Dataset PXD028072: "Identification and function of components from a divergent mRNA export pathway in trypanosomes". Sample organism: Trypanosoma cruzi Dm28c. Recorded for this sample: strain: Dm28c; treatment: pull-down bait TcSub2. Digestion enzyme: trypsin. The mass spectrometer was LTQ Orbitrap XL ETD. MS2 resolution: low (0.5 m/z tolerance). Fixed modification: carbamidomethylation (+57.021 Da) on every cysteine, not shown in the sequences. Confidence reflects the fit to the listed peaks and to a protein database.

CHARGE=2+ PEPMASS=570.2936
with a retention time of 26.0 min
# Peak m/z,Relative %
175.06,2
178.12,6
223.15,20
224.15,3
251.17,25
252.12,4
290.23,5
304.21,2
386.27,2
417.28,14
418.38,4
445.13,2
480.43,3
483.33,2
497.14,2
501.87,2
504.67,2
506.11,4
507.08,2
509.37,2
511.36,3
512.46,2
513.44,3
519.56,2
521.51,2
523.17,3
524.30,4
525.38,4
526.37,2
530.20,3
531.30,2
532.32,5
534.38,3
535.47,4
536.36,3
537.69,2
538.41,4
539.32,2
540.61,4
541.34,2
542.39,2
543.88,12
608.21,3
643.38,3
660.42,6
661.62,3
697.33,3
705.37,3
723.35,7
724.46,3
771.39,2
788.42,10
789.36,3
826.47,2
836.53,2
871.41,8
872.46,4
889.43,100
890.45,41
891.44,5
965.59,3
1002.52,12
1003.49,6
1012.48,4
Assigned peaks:
175.06	y1
223.15	a2
251.17	b2
304.21	y2
417.28	y3
418.38	y3 M+1
532.32	y4
643.38	y5-NH3
660.42	y5
661.62	y5 M+1
705.37	b6-H2O
723.35	b6
724.46	b6 M+1
771.39	y6-NH3
788.42	y6
789.36	y6 M+1
836.53	b7
871.41	y7-H2O
889.43	y7
890.45	y7 M+1
965.59	b8
1002.52	y8
1003.49	y8 M+1
Peptide candidates:
1) HITQQDIER (prob. 0.99)
Calculated monoisotopic mass: 1138.5731 Da
Error: -0.4 ppm
Intensity explained: 69%
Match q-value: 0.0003
Protein: RRM domain-containing protein (TCDM_01744, V5BNU6)
Location: 31-39
Organism: Trypanosoma cruzi
Observed mass: 1138.573 Da
Order taken from the database: none